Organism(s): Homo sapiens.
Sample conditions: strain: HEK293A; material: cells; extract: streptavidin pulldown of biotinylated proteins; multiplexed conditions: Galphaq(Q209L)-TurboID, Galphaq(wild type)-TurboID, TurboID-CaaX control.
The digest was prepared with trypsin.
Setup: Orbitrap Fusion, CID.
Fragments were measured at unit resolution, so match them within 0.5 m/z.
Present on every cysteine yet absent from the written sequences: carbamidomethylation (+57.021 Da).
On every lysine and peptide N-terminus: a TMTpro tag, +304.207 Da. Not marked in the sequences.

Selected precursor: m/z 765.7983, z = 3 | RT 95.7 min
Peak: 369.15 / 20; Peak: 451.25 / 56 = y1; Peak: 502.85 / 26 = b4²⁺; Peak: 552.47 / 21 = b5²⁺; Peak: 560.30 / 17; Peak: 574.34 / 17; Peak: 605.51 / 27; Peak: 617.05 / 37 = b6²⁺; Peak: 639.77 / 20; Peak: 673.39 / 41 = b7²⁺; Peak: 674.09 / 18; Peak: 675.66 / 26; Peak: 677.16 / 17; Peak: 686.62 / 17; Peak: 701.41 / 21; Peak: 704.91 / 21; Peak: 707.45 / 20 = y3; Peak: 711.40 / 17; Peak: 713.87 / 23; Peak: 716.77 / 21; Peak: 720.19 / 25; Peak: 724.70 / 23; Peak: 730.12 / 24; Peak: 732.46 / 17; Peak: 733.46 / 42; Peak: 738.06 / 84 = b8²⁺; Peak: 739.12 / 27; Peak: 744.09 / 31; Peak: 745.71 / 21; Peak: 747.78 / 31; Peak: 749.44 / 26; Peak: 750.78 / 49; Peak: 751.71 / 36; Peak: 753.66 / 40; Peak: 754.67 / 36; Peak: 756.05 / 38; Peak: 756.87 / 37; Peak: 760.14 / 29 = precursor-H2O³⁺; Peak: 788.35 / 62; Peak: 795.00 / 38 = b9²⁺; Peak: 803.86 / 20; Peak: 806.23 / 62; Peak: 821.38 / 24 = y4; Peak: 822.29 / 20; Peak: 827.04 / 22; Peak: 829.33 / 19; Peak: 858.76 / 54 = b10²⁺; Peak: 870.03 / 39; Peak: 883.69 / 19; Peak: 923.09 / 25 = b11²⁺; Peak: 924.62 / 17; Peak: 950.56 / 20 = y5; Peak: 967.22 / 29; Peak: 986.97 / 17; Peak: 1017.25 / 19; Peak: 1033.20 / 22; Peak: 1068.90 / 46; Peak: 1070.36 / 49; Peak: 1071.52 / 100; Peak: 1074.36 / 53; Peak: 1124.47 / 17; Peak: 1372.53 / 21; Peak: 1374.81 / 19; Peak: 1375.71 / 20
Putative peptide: KPAVVELENQQK (0.99)
Calculated monoisotopic mass: 2294.3780 Da
Mass error: -2.1 ppm
Matched intensity: 24%
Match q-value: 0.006
Protein: Adhesion G protein-coupled receptor A3 (ADGRA3, Q8IWK6)
Residues: 1268-1279
Order not fixed by the main ion series: K1-V4